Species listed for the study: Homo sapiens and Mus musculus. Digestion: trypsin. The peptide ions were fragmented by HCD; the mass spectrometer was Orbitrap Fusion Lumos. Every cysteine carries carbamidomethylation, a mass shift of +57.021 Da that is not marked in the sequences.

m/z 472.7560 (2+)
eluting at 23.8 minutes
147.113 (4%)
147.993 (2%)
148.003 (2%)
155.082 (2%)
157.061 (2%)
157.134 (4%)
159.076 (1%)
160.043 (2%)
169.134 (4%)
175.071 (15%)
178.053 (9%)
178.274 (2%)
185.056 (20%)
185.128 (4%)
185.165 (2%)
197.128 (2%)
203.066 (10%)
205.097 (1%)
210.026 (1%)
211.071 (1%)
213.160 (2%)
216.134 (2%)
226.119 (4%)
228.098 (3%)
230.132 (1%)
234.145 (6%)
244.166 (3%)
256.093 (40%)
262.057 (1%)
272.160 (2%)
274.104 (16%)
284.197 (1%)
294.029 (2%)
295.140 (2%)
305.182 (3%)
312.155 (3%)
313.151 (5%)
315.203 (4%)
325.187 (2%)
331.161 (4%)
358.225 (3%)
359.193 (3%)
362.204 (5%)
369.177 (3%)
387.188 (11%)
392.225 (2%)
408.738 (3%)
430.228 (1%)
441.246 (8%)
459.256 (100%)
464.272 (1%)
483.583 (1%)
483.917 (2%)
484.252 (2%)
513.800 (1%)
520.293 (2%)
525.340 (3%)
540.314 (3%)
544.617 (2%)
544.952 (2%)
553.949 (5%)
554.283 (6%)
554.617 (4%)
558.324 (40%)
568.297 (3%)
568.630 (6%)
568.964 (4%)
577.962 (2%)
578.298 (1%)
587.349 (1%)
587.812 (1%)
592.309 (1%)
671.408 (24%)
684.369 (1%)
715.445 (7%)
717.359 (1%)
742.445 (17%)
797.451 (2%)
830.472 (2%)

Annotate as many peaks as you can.
* 147.113 = y1 +K
* 234.145 = y2 +S
* 305.182 = y3 +A
* 362.204 = y4 +G
* 459.256 = y5 +P
* 230.132 = y5(2+)
* 558.324 = y6 +V
* 671.408 = y7 +L
* 742.445 = y8 +A
* 203.066 = b2 +DS
* 274.104 = b3 +A
* 387.188 = b4 +L
* 216.134 = y2-H2O
* 441.246 = y5-H2O
* 540.314 = y6-H2O
* 185.056 = b2-H2O
* 256.093 = b3-H2O
* 369.177 = b4-H2O
* 175.071 = a2
* 359.193 = a4
* 155.082 = internal PG
* 157.134 = internal AL-CO
* 159.076 = internal SA
* 169.134 = internal VP-CO
* 185.128 = internal AL
* 185.165 = internal LV-CO
* 197.128 = internal VP
* 213.160 = internal LV
* 226.119 = internal PGA
* 272.160 = internal SAL
* 284.197 = internal ALV
* 313.151 = internal PGAS
* 325.187 = internal VPGA

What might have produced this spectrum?
DSALVPGASK
Confidence: confident

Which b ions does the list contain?
b2, b3 and b4.

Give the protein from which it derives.
AT-rich interactive domain-containing protein 5B (ARID5B, Q14865, Homo sapiens), residues 552 to 561.